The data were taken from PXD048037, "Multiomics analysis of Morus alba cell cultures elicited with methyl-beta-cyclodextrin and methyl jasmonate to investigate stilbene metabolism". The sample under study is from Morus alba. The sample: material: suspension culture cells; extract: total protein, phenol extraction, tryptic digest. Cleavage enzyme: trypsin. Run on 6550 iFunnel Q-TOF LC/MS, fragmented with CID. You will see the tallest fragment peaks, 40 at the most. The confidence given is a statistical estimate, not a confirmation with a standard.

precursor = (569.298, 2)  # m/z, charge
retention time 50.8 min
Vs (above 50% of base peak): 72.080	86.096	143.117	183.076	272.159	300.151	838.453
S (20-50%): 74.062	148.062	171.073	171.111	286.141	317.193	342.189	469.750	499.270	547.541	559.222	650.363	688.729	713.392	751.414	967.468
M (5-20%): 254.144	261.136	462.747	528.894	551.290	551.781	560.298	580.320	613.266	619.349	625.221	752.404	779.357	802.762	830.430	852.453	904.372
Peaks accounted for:
* 650.363 = y6
* 751.414 = y7
* 838.453 = y8
* 300.151 = b3
* 779.357 = b8
* 183.076 = b2-H2O
* 272.159 = a3
* 560.298 = parent-H2O++
* 143.117 = internal AV-CO
* 171.111 = internal AV
* 72.080 = V immonium
* 86.096 = L/I immonium
Peptide: (ac)-SAVSTAGYLAR
Confidence: fairly high, 90%
Runners-up: none
Matched intensity: 50%
Protein: NADH dehydrogenase [ubiquinone] 1 beta subcomplex subunit 9 (L484_004478, W9R9D4)